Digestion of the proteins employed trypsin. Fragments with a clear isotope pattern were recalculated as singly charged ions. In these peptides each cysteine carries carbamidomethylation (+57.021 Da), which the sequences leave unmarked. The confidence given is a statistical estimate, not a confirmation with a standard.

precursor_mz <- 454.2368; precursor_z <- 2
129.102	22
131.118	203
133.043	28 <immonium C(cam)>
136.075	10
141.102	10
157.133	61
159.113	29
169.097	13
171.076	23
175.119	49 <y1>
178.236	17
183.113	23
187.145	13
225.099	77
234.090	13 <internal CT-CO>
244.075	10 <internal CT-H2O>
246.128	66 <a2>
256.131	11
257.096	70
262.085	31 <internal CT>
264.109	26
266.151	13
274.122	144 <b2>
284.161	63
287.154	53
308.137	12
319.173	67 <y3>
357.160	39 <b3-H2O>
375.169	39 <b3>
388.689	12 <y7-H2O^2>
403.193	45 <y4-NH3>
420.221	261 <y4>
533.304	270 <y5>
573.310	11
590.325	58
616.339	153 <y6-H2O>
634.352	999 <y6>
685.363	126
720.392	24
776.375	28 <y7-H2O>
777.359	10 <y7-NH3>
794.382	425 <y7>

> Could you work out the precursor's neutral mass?
906.459 Da; that is (m/z − 1.00728) times 2.

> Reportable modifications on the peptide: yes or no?
Nope.

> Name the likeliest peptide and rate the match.
1. LCTLTGSR (near certain)

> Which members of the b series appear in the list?
b2 and b3.

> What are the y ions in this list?
y1, y3, y4, y5, y6 and y7.